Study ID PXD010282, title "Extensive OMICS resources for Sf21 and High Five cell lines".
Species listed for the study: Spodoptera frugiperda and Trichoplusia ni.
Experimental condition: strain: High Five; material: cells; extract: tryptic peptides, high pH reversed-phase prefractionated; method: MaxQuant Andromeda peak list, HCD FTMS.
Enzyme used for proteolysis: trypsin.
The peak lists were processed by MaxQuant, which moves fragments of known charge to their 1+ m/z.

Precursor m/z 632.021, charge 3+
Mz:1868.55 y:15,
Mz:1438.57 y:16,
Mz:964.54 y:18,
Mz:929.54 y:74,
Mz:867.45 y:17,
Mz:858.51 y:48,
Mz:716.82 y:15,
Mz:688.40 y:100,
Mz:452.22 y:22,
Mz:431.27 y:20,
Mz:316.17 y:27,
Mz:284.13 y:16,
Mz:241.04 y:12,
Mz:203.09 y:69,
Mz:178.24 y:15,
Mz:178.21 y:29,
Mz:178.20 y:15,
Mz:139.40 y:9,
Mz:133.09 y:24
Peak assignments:
203.09	b2
284.13	int. PAD
316.17	b3
431.27	y4
452.22	int. PAPAD
688.40	y7
858.51	y9
929.54	y10
Possible sequences:
1) MALPAPADVVAAVSAVLGNK (fairly high)
Modifications: none
Monoisotopic mass: 1893.0394 Da
Intensity explained: 67%
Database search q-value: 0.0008
Protein's organism: Trichoplusia ni
Precursor neutral mass: 1893.041 Da